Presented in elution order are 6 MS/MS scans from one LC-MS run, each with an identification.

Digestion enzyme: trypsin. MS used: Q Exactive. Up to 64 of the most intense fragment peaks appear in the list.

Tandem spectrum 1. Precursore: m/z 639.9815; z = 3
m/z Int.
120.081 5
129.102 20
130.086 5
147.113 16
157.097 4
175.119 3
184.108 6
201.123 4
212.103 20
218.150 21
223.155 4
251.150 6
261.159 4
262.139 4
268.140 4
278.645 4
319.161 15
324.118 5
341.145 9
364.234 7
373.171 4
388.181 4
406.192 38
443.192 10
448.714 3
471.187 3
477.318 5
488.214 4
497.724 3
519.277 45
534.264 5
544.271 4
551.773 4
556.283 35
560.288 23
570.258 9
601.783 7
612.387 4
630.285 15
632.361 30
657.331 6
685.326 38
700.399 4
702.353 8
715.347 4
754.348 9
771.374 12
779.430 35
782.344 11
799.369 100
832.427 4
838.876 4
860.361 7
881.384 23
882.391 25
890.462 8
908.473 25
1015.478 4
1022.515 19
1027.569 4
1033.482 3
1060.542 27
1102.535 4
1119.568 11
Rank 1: VRANDENPNEFILSGDK
ID confidence: 0.99
Alternative assignments: nothing close
Modified residues: none
Intensity explained: 71%
Bond coverage: 12 of 16
Measured neutral mass: 1916.923 Da
Order not fixed by the main ion series: V1-D5
Marked peaks:
120.081 → b2-NH3^2+
129.102 → y1-H2O
130.086 → y1-NH3
147.113 → y1
184.108 → internal NP-CO
201.123 → internal LS
212.103 → internal NP
261.159 → internal FI
262.139 → y2
278.645 → b5^2+
319.161 → y3
341.145 → internal ENP
373.171 → internal LSGD
388.181 → y4-H2O
406.192 → y4
448.714 → b8^2+
488.214 → internal PNEF
519.277 → y5
551.773 → y10-NH3^2+
556.283 → b5
560.288 → y10^2+
570.258 → b10^2+
632.361 → y6
657.331 → a6
685.326 → b6
771.374 → a7
779.430 → y7
782.344 → b7-NH3
799.369 → b7
890.462 → y8-H2O
908.473 → y8
1022.515 → y9
1102.535 → y10-NH3
1119.568 → y10

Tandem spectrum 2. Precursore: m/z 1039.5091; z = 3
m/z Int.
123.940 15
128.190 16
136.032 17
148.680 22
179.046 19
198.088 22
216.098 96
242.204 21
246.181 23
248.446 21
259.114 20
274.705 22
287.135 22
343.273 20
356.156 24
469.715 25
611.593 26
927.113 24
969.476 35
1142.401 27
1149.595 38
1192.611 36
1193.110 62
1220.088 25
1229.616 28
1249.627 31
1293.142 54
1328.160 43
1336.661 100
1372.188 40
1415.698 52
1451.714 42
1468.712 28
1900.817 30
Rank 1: NTASASSNSSGNMLQRPALLFGNAQESHVK
ID confidence: 0.90
Alternative assignments: nothing close
Modified residues: none
Intensity explained: 59%
Bond coverage: 10 of 29
Measured neutral mass: 3115.505 Da
Order not fixed by the main ion series: N1-T2, S9-L19, L20-F21, G22-H28, V29-K30
Marked peaks:
198.088 → b2-H2O
216.098 → b2
246.181 → y2
287.135 → b3
356.156 → b4-H2O
969.476 → y9
1192.611 → y22^2+
1193.110 → y22^2+ M+1
1229.616 → y11
1249.627 → y23^2+
1293.142 → y24^2+
1328.160 → y25-NH3^2+
1336.661 → y25^2+
1372.188 → y26^2+
1415.698 → y27^2+

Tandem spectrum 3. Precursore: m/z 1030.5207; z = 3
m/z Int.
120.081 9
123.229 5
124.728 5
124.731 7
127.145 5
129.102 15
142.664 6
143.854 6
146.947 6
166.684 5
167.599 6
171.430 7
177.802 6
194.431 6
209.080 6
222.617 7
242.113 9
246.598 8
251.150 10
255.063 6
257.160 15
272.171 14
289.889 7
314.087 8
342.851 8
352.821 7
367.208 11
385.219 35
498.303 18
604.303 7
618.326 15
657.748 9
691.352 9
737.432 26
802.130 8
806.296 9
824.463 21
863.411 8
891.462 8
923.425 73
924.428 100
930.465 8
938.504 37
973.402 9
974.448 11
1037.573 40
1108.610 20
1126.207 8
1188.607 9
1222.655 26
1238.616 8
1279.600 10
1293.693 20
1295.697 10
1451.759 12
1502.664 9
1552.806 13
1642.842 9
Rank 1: AGKQPSM(ox)FQNATFLTSAANAVNSPAAHLTK
ID confidence: 0.90
Alternative assignments: nothing close
Modified residues: oxidation on M7
Intensity explained: 41%
Bond coverage: 13 of 29
Measured neutral mass: 3088.540 Da
Order not fixed by the main ion series: A1-K3, P5-F8, Q9-L14, S16-A17, P24-A26, H27-K30
Marked peaks:
120.081 → b3-H2O^2+
129.102 → y1-H2O
257.160 → b3
367.208 → b4-H2O
385.219 → b4
498.303 → y4
737.432 → y7
824.463 → y8
863.411 → b8
938.504 → y9
974.448 → b9-NH3
1037.573 → y10
1108.610 → y11
1222.655 → y12
1293.693 → y13
1451.759 → y15
1552.806 → y16

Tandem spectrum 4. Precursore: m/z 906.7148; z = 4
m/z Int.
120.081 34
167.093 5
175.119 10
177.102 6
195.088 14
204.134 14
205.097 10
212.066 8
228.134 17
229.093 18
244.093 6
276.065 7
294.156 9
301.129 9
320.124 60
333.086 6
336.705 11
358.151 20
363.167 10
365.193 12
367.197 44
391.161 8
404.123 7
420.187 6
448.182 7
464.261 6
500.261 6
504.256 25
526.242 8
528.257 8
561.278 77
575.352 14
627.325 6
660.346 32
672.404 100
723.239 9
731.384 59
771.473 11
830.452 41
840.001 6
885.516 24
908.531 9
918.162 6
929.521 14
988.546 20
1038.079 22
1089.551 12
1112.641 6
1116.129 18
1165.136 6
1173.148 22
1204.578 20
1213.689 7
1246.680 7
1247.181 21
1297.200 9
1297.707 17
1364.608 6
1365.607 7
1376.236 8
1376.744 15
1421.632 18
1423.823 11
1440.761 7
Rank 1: INNNNSSEGTTFNGVVC(cam)HRVPITNINVPSLTVR
ID confidence: 0.99
Alternative assignments: nothing close
Modified residues: carbamidomethylation on C17
Intensity explained: 39%
Bond coverage: 19 of 32
Measured neutral mass: 3622.830 Da
Order not fixed by the main ion series: I1-N2, N3-S7, G9-T10, G14-V15, R19-V20, P21-I22, N24-I25, S29-V32
Marked peaks:
120.081 → immonium F
175.119 → y1
228.134 → b2
336.705 → y6^2+
363.167 → internal TFN
420.187 → internal TFNG
575.352 → y5
672.404 → y6
771.473 → y7
840.001 → y15^2+
885.516 → y8
908.531 → y16^2+
988.546 → y17^2+
1038.079 → y18^2+
1112.641 → y10
1116.129 → y20^2+
1173.148 → y21^2+
1213.689 → y11
1246.680 → y22^2+
1297.200 → y23^2+
1297.707 → y23^2+ M+1
1376.236 → y25^2+
1376.744 → y25^2+ M+1
1423.823 → y13
1440.761 → y26^2+

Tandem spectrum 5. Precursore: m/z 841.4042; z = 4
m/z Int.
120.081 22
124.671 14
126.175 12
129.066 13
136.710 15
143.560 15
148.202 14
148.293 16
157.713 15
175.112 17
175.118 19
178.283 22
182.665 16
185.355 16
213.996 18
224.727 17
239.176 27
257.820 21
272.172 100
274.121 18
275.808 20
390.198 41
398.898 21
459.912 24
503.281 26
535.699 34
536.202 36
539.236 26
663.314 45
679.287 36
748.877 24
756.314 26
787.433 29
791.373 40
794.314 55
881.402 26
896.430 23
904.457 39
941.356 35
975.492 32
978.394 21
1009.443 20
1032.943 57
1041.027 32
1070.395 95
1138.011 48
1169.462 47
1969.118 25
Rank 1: MRFEDDM(ox)EVLYDGVHPNPLLAIQC(cam)INEK
ID confidence: 0.99
Alternative assignments: nothing close
Modified residues: oxidation on M7 and carbamidomethylation on C24
Intensity explained: 52%
Bond coverage: 14 of 27
Measured neutral mass: 3361.588 Da
Order not fixed by the main ion series: M1-D5, Y11-N17, P18-L19, N26-K28
Marked peaks:
120.081 → immonium F
274.121 → b4-NH3^2+
390.198 → y3
503.281 → y4
535.699 → b8^2+
536.202 → b8^2+ M+1
663.314 → y5
679.287 → b5
791.373 → y6
794.314 → b6
904.457 → y7
941.356 → b7
975.492 → y8
1032.943 → b17^2+
1041.027 → y18^2+
1070.395 → b8
1138.011 → b19^2+
1169.462 → b9

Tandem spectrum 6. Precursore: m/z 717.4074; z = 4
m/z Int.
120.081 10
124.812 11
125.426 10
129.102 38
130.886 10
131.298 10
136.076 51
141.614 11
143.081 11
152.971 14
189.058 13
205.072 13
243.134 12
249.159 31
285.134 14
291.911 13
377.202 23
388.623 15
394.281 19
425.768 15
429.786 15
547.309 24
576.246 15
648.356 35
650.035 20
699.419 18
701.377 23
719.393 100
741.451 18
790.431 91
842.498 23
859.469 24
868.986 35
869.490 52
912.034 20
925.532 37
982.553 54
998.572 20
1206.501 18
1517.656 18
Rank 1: AVKLESIVGTNALHVFGLNLAATGLTEK
ID confidence: 0.90
Alternative assignments: nothing close
Modified residues: none
Intensity explained: 58%
Bond coverage: 9 of 27
Measured neutral mass: 2865.600 Da
Order not fixed by the main ion series: A1-I7, V8-G17, G24-L25, T26-K28
Marked peaks:
120.081 → immonium F
129.102 → y1-H2O
143.081 → internal AA
243.134 → internal LE
377.202 → y3
394.281 → b4-H2O
547.309 → y5
648.356 → y6
701.377 → y7-H2O
719.393 → y7
741.451 → b7
790.431 → y8
868.986 → b17^2+
869.490 → b17^2+ M+1
925.532 → b18^2+
982.553 → b19^2+